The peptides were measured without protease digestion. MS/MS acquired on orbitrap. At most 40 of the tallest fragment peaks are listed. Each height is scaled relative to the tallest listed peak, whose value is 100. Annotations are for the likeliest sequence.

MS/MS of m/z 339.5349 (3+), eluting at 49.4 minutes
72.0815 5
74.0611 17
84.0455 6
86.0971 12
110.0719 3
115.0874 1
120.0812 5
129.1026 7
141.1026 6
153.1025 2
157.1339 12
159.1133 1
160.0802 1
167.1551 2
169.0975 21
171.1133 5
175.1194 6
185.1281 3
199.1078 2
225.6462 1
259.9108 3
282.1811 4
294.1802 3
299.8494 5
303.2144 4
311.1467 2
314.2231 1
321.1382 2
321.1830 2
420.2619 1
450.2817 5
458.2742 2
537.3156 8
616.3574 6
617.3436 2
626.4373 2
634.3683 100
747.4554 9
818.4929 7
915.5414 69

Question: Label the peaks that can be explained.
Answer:
74.0611	a(1)
86.0971	Imm-L/I
120.0812	Imm-F
141.1026	internal PA-CO
157.1339	internal AI-CO
169.0975	internal PA
171.1133	a(2)
175.1194	y(1)
185.1281	internal AI
199.1078	b(2)
225.6462	y(3)^2+
282.1811	internal PAI
303.2144	y(2)
450.2817	y(3)
458.2742	y(8)^2+
537.3156	y(4)
616.3574	y(5)-H2O
617.3436	y(5)-NH3
634.3683	y(5)
747.4554	y(6)
818.4929	y(7)
915.5414	y(8)

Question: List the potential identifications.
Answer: {"TPAIPSFKR": "very high, 99%"}